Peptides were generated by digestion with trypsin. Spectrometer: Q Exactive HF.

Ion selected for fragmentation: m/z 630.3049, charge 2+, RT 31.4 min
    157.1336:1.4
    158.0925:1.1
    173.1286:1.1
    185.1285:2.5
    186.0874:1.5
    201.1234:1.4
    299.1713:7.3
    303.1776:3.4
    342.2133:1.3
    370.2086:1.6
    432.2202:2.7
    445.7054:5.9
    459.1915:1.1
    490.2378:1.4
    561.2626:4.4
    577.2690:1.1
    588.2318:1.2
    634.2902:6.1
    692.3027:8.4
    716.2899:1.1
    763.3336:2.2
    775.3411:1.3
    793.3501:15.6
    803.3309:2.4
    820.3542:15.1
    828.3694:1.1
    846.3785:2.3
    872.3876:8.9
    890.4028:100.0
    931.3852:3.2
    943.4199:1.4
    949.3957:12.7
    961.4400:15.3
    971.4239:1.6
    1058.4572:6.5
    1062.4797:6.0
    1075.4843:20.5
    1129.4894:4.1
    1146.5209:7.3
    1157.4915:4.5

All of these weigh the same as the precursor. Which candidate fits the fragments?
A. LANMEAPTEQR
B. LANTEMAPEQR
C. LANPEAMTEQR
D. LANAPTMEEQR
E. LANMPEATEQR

Option D. The b and y ion matches total 7 for A, 7 for B, 7 for C, 13 for D and 7 for E.

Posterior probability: 0.99
Labelled peaks:
303.18: y2+
432.22: y3+
561.26: y4+
692.30: y5+
793.35: y6+
890.40: y7+
445.71: y7++
961.44: y8+
1075.48: y9+
1146.52: y10+
185.13: b2+
299.17: b3+
370.21: b4+
158.09: y1-NH3+
775.34: y6-H2O+
872.39: y7-H2O+
1058.46: y9-NH3+
1129.49: y10-NH3+
157.13: a2+
342.21: a4+
186.09: internal AN
459.19: internal PTME
588.23: internal PTMEE
716.29: internal PTMEEQ